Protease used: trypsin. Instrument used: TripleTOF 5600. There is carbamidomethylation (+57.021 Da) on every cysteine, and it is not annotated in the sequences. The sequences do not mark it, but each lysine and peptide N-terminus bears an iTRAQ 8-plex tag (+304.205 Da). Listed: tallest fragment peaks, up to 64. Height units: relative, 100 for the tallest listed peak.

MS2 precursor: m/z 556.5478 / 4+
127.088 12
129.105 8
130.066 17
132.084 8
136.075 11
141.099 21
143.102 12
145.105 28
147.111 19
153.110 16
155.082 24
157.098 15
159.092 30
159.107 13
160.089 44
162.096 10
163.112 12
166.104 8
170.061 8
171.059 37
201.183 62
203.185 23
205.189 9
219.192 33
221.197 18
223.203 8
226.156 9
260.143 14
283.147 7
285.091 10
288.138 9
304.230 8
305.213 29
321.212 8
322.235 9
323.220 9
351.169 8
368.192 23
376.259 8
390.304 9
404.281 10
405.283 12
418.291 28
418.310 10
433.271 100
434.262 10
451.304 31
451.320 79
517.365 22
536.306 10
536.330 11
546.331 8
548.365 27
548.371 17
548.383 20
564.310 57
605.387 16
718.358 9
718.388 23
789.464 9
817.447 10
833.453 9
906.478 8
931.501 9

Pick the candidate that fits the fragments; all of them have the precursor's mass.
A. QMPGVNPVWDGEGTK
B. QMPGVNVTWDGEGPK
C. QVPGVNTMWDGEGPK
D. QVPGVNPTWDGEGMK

B, i.e. QMPGVNVTWDGEGPK. Matched b and y ions: 6 for A, 9 for B, 5 for C and 2 for D.

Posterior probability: 0.99
Peak annotations:
- W immonium, 159.092
- intact tag, 305.213
- internal PGVN, 368.192
- a1, 405.283
- b1, 433.271
- y1, 451.320
- y2, 548.371
- b2, 564.310
- y3, 605.387
- b4, 718.388
- a5, 789.464
- b5, 817.447
- y6, 906.478
- b6, 931.501